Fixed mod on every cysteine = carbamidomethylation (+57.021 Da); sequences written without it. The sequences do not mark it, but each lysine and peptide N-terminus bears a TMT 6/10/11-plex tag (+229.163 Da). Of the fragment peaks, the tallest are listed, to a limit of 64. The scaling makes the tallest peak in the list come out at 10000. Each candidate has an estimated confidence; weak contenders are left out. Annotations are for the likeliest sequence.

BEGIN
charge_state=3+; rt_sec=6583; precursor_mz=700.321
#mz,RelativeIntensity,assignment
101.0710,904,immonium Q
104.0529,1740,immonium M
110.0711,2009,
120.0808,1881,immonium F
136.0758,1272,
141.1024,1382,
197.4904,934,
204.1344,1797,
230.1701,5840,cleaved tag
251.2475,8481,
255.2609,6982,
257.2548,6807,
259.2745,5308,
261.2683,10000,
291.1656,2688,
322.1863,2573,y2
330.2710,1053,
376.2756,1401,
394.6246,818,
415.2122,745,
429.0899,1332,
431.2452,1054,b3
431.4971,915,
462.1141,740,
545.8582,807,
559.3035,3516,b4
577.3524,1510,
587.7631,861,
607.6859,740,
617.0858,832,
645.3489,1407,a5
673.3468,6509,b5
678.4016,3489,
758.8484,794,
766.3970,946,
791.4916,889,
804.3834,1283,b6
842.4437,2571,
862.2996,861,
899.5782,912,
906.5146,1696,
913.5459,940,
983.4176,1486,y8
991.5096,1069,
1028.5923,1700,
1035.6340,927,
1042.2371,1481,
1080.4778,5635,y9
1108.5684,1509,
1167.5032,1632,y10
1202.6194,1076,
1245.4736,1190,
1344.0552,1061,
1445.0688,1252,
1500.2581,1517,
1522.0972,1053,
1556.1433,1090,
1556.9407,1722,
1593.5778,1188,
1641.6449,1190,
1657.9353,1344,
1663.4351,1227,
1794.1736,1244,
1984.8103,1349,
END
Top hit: GSGQNMQSPGSCLEDFR
Confidence: confident, 99%
Mods: only the fixed ones; Calculated monoisotopic mass: 2097.9411 Da; From protein: Collagen, type IV, alpha (MGAL_10B012425, A0A8B6CMT7); Species: Mytilus galloprovincialis; Measured neutral mass: 2097.941 Da; Order not shown by the fragments: G1-G3, G10-D15, F16-R17

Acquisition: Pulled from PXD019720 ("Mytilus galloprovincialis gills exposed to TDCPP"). Source organism: Mytilus galloprovincialis. Experimental condition: run type: fraction series; material: gills; mixed conditions: control, solvent control (acetone) and TDCPP 10 µg/L at 7 and 28 days; extract: high pH reversed-phase peptide fraction; fraction: fraction 3. For digestion, trypsin was used. The mass spectrometer was LTQ Orbitrap Elite.